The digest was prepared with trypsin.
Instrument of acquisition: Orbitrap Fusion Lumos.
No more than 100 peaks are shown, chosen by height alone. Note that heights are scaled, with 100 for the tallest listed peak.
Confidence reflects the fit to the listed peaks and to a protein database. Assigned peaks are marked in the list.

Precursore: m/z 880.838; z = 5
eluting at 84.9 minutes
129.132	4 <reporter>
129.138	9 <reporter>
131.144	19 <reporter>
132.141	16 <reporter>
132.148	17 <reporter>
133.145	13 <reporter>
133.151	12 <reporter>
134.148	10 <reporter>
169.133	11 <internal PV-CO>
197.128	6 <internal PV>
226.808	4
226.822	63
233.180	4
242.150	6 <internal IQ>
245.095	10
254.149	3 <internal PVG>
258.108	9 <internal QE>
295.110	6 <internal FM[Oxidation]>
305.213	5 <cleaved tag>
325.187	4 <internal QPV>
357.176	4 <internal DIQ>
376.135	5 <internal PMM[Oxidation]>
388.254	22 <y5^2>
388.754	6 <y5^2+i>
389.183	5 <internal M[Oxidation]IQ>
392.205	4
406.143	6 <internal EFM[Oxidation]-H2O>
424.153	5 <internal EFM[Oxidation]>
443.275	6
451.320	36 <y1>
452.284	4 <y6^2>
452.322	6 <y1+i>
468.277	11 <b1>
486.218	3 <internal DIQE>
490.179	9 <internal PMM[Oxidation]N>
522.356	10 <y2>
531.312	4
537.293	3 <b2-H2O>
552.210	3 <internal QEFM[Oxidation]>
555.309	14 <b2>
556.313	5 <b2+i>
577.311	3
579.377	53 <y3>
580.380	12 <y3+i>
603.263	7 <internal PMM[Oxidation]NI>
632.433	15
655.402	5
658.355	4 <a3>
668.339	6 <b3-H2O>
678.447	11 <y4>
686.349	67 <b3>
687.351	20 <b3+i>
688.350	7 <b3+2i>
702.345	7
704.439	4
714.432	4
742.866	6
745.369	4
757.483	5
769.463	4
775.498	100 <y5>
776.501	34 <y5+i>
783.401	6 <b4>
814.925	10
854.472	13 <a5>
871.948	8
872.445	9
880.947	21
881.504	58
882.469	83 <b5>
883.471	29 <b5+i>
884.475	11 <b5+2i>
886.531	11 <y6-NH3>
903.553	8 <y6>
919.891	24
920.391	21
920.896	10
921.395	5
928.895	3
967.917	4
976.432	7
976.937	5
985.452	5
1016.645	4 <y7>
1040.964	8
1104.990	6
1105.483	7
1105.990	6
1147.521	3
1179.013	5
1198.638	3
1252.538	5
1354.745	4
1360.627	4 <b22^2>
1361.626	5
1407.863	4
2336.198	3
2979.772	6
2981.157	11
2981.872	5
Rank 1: [TMTpro]-YSMPVPMM[Oxidation]NIINGGEHADNNVDIQEFM[Oxidation]IQPVGAK[TMTpro], low; or [TMTpro]-YSMPVPM[Oxidation]MNIINGGEHADNNVDIQEFM[Oxidation]IQPVGAK[TMTpro], low
The peaks do not settle the modification site.
Neutral mass: 4399.154 Da